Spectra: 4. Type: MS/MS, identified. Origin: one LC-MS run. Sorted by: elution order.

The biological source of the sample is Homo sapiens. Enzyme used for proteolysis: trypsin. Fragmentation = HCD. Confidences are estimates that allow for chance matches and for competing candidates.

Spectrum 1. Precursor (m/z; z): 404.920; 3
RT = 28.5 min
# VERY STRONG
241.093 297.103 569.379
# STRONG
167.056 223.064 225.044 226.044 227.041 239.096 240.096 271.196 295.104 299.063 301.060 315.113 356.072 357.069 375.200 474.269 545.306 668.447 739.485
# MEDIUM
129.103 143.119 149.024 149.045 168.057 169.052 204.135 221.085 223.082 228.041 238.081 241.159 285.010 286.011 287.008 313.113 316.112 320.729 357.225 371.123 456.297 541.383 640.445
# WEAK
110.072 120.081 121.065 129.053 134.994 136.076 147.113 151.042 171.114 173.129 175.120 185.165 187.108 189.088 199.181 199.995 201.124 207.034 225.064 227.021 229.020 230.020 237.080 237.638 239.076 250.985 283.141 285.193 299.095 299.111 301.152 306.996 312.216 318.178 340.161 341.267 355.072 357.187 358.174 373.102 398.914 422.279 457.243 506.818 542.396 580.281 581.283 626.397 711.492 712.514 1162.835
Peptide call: SIRVLVAVGNGK
Match confidence: confident
Theoretical neutral mass: 1211.7350 Da | Share of listed intensity explained: 26% | Residues whose order the peaks leave open: S1-I2
Assignments: 147.113: y1, 204.135: y2, 318.178: y3, 375.200: y4, 474.269: y5, 237.638: y5++, 545.306: y6, 506.818: y10++, 201.124: b2, 357.225: b3, 456.297: b4, 569.379: b5, 285.193: b5++, 668.447: b6, 739.485: b7, 129.103: y1-H2O, 187.108: y2-NH3, 301.152: y3-NH3, 357.187: y4-H2O, 358.174: y4-NH3, 457.243: y5-NH3, 173.129: a2, 541.383: a5, 711.492: a7, 398.914: prec-H2O+++

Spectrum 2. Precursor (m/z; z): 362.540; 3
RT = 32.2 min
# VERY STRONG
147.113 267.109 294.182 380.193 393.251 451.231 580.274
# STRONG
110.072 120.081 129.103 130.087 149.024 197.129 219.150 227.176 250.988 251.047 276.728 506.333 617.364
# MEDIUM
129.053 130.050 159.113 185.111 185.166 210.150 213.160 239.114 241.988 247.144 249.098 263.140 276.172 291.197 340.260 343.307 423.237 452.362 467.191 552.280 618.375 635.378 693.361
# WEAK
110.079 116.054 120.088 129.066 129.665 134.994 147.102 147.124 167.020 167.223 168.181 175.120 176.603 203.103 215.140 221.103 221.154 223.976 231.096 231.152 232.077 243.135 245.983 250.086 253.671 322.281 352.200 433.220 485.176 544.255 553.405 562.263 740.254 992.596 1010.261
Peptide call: HELAEIVFK
Match confidence: confident
Theoretical neutral mass: 1084.5917 Da | Share of listed intensity explained: 75% | Residues whose order the peaks leave open: H1-E2
Assignments: 147.113: y1, 294.182: y2, 393.251: y3, 197.129: y3++, 506.333: y4, 253.671: y4++, 635.378: y5, 267.109: b2, 380.193: b3, 451.231: b4, 580.274: b5, 693.361: b6, 129.103: y1-H2O, 130.087: y1-NH3, 276.172: y2-H2O, 617.364: y5-H2O, 249.098: b2-H2O, 433.220: b4-H2O, 562.263: b5-H2O, 239.114: a2, 352.200: a3, 423.237: a4, 552.280: a5, 185.166: IV-CO internal, 213.160: IV internal, 215.140: EL-CO internal, 219.150: VF-CO internal, 243.135: EL internal, 247.144: VF internal, 110.072: imm(H), 120.081: imm(F)

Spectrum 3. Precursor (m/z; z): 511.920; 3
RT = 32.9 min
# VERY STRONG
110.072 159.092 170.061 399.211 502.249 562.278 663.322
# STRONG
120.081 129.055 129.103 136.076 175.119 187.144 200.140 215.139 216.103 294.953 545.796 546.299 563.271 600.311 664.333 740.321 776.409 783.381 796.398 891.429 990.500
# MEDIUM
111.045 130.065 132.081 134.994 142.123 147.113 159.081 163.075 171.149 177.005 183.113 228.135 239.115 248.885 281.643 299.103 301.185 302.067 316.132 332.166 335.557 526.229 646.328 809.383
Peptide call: WEQVVDLTYSHR picked at isotope +1
Match confidence: probable
Theoretical neutral mass: 1531.7419 Da | Share of listed intensity explained: 56% | Residues whose order the peaks leave open: W1-E2, Q3-V4, S10-H11
Assignments: 175.119: y1, 399.211: y3, 562.278: y4, 281.643: y4++, 663.322: y5, 332.166: y5++, 776.409: y6, 891.429: y7, 990.500: y8, 316.132: b2, 600.311: y10-H2O++, 526.229: b4-NH3, 740.321: b6-NH3, 187.144: LT-CO internal, 200.140: QV-CO internal, 215.139: LT internal, 228.135: QV internal, 110.072: imm(H), 136.076: imm(Y), 159.092: imm(W)

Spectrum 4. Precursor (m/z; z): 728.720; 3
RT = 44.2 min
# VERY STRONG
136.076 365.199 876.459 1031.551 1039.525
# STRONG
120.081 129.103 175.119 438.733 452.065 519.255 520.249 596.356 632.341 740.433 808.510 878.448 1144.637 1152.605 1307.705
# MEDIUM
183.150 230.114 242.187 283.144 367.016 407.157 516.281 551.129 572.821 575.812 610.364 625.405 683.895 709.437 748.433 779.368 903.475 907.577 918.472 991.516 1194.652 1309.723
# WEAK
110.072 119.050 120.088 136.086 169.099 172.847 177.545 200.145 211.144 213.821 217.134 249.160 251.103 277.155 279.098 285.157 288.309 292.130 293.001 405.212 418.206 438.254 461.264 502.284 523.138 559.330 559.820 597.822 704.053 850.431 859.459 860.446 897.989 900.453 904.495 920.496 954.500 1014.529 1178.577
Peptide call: IKVNGIDYQLYFPITQDR picked at isotope +1
Match confidence: probable
Theoretical neutral mass: 2182.1423 Da | Share of listed intensity explained: 68% | Residues whose order the peaks leave open: I1-K2, V3-I6, Y8-Q9, Q16-D17
Assignments: 175.119: y1, 418.206: y3, 519.255: y4, 632.341: y5, 365.199: y6++, 876.459: y7, 438.733: y7++, 1039.525: y8, 1152.605: y9, 242.187: b2, 625.405: b6, 740.433: b7, 1031.551: b9, 516.281: b9++, 1144.637: b10, 572.821: b10++, 1307.705: b11, 1014.529: b9-NH3, 183.150: PI-CO internal, 211.144: PI internal, 230.114: TQ internal, 249.160: LY-CO internal, 251.103: DY-CO internal, 277.155: LY internal, 279.098: DY internal, 285.157: NGI internal, 292.130: YQ internal, 405.212: YQL internal, 407.157: DYQ internal, 120.081: imm(F), 136.076: imm(Y)